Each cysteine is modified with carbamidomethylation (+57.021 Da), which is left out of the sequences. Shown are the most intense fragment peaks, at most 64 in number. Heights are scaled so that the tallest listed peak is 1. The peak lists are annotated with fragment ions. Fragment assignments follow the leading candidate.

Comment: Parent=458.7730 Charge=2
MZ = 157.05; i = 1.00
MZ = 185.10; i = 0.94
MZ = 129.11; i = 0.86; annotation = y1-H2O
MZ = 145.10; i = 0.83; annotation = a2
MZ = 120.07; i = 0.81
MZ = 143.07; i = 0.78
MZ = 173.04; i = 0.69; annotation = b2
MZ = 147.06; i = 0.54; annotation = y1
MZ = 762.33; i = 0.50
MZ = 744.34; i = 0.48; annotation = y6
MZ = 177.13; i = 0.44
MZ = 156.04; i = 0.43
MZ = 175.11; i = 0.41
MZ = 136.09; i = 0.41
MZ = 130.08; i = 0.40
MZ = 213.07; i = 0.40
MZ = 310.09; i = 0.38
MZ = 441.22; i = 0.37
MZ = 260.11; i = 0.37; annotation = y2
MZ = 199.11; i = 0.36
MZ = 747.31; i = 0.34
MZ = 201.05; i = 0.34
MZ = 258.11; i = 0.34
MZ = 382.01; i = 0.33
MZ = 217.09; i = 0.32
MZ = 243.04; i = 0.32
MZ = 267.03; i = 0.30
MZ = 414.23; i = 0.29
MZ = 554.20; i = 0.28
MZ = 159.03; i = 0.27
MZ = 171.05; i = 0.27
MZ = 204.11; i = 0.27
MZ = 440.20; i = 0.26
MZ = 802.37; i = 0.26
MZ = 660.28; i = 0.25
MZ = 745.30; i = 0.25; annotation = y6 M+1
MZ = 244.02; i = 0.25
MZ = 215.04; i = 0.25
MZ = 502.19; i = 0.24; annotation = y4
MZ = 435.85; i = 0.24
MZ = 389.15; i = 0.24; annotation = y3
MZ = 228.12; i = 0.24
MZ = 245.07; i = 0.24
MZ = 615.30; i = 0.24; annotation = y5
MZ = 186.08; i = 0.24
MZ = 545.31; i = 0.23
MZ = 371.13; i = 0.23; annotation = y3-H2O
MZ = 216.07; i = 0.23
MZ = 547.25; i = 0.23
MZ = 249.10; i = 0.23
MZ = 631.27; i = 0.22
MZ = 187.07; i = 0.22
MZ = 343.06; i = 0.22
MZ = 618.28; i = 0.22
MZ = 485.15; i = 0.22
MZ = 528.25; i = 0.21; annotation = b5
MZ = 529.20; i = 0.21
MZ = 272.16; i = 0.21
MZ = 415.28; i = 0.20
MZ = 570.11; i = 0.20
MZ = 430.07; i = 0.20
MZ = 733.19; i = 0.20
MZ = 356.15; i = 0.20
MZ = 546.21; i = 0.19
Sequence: TAEILELK
Confidence: 99%
Elemental formula: C41H73N9O14
Calculated monoisotopic mass: 915.5277 Da
Intensity explained: 23%
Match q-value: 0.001
Order taken from the database: T1-A2

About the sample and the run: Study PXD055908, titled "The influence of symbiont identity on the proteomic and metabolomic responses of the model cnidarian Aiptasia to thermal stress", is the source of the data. Species of origin: Exaiptasia diaphana. Sample details: material: host tissue fraction (symbionts removed). Digestion protease: trypsin. MS2 spectra: HCD, acquired on Orbitrap Fusion Lumos. Low-resolution MS/MS; allow 0.5 m/z on fragment masses.